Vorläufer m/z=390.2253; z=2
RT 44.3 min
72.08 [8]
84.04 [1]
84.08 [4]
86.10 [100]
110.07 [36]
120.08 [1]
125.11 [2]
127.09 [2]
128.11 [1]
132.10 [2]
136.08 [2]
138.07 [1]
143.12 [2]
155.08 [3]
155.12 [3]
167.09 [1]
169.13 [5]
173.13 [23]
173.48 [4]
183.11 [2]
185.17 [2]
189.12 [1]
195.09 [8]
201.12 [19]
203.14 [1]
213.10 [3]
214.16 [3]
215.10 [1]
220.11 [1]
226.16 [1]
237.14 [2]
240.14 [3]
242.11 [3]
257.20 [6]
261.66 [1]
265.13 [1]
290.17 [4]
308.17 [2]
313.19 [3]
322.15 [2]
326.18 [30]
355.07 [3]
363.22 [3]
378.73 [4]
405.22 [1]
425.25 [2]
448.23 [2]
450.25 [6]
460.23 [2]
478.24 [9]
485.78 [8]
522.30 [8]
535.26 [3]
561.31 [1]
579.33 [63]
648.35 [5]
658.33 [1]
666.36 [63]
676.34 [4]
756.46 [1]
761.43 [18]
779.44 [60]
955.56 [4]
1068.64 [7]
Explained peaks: 132.10 y1; 189.12 y2; 326.18 y3; 425.25 y4; 522.30 y5; 261.66 y5^2; 579.33 y6; 290.17 y6^2; 666.36 y7; 201.12 b2; 648.35 b7; 308.17 y3-H2O; 183.11 b2-H2O; 240.14 b3-H2O; 173.13 a2; 779.44 prec; 127.09 internal GP-CO; 155.08 internal GP; 167.09 internal HG-CO; 195.09 internal HG; 237.14 internal VH; 242.11 internal SGP; 72.08 imm(V); 86.10 imm(L/I); 110.07 imm(H)
ID: LSGPVHGL
Confidence in the match: very high, 99%
PTMs: none
Formula: C35H58N10O10
Backbone bonds with an ion: 7 of 7
Observed mass: 778.436 Da
Order not shown by the fragments: none

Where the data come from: The sample derives from Homo sapiens. Experimental condition: run type: fraction series; strain: SK-N-MC expressing HLA-A*02:01; material: cells; health: Ewing sarcoma; treatment: untreated; extract: HLA class I peptides (bb7.2 immunoprecipitation); fraction: 7. No protease was added before measurement. Spectra were acquired on Orbitrap Fusion.